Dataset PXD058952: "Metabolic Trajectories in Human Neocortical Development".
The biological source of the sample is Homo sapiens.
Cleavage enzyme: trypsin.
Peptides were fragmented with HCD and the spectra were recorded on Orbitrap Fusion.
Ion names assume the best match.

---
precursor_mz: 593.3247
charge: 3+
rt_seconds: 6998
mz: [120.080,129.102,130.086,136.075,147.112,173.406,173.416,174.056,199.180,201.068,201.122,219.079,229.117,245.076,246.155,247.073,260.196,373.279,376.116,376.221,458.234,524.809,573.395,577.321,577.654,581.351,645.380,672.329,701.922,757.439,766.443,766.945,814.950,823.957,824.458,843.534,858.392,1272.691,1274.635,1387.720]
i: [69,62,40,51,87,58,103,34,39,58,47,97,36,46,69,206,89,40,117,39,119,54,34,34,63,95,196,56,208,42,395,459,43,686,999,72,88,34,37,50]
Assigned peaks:
147.112  y1
260.196  y2
373.279  y3
573.395  y5
524.809  y9²⁺
581.351  y10²⁺
645.380  y11²⁺
701.922  y12²⁺
766.443  y13²⁺
823.957  y14²⁺
247.073  b2
376.116  b3
129.102  y1-H2O
130.086  y1-NH3
757.439  y13-H2O²⁺
814.950  y14-H2O²⁺
219.079  a2
201.122  internal-TV
245.076  internal-DE
120.080  imm F
766.945  y13²⁺ isotope
824.458  y14²⁺ isotope
Possible peptides:
1. MDELQLFRGDTVLLK	very high, 99%
Mods: none
Chemical formula: C79H132N20O24S
Monoisotopic mass: 1776.9444 Da
Precursor mass error: +4.4 ppm
Explained intensity: 80%
Cleavages seen: 10 of 14
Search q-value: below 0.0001
Observed mass: 1776.952 Da
Order taken from the database: F7-D10, T11-V12